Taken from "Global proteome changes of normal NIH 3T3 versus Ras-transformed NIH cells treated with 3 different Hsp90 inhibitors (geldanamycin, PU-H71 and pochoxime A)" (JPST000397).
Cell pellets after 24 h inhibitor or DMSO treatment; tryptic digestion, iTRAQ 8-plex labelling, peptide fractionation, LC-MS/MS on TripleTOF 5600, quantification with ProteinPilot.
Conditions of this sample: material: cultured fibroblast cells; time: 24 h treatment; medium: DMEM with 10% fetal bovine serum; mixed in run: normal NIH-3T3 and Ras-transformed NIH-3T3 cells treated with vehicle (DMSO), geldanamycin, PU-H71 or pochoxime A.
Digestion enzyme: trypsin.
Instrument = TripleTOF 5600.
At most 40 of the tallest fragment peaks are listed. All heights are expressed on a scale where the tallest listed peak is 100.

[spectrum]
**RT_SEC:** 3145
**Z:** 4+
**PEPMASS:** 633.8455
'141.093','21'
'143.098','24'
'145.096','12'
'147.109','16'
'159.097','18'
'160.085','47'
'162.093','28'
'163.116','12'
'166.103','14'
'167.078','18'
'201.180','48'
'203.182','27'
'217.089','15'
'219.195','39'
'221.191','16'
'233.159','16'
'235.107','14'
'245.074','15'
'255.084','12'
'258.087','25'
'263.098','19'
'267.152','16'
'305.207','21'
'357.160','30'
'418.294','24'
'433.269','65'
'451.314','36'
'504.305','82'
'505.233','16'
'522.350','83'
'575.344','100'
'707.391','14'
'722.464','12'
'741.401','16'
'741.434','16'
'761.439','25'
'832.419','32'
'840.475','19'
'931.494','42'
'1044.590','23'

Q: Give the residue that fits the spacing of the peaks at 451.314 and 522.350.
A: The peaks are 71.036 apart, matching alanine (A) with residue mass 71.037.

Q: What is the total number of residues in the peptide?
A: 17 residues in total.

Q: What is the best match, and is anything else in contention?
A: [iTRAQ8plex]-QAAPC[Carbamidomethyl]VLFFDELDSIAK[iTRAQ8plex] (confidence 0.99)

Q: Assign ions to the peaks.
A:
ion	m/z
y1+	451.314
y2+	522.350
y4+	722.464
b1+	433.269
b2+	504.305
b3+	575.344
b5+	832.419
b6+	931.494
b7+	1044.590
FD-CO internal	235.107
DE internal	245.074
PC[Carbamidomethyl] internal	258.087
FD internal	263.098